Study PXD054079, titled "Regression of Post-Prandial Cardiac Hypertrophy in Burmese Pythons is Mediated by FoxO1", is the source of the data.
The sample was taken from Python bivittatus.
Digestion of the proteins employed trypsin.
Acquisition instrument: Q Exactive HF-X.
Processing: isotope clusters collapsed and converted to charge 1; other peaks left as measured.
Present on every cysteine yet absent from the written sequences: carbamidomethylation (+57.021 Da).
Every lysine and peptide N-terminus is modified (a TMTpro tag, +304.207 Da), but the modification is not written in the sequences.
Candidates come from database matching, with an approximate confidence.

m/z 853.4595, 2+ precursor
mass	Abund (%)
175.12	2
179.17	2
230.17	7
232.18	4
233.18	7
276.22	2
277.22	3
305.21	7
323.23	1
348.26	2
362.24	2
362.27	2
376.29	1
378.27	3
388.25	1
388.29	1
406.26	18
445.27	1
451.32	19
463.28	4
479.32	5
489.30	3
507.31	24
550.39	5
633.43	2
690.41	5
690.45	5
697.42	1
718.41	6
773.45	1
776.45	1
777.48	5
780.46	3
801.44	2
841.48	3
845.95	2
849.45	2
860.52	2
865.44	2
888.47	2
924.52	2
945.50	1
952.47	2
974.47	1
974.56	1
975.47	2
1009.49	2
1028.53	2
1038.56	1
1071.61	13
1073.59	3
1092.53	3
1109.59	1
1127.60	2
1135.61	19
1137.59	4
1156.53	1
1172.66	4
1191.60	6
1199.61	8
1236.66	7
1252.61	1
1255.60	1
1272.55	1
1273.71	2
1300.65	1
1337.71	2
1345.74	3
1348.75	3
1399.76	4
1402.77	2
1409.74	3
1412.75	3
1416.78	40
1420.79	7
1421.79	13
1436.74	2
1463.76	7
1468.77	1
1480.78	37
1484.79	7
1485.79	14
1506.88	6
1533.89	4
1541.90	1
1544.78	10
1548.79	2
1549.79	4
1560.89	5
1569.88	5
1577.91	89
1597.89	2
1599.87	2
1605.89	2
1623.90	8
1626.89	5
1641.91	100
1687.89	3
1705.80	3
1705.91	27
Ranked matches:
1) TTPNM[Oxidation]SGM[Oxidation]VK	90%
Calculated mass: 1704.9036 Da
Error: +0.5 ppm
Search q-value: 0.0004
Ions assigned:
- 305.21: intact tag
- 378.27: a1
- 406.26: b1
- 451.32: y1
- 479.32: a2
- 489.30: b2-H2O
- 507.31: b2
- 550.39: y2
- 633.43: y3-CH4SO
- 690.41: a4
- 690.45: y4-CH4SO
- 697.42: y3
- 718.41: b4
- 777.48: y5-CH4SO
- 801.44: b5-CH4SO
- 841.48: y5
- 865.44: b5
- 888.47: b6-CH4SO
- 924.52: y6-CH4SO
- 945.50: b7-CH4SO
- 952.47: b6
- 1009.49: b7
- 1038.56: y7-CH4SO
- 1092.53: b8-CH4SO
- 1135.61: y8-CH4SO
- 1156.53: b8
- 1191.60: b9-CH4SO
- 1199.61: y8
- 1236.66: y9-CH4SO
- 1255.60: b9
- 1300.65: y9
- 1705.91: precursor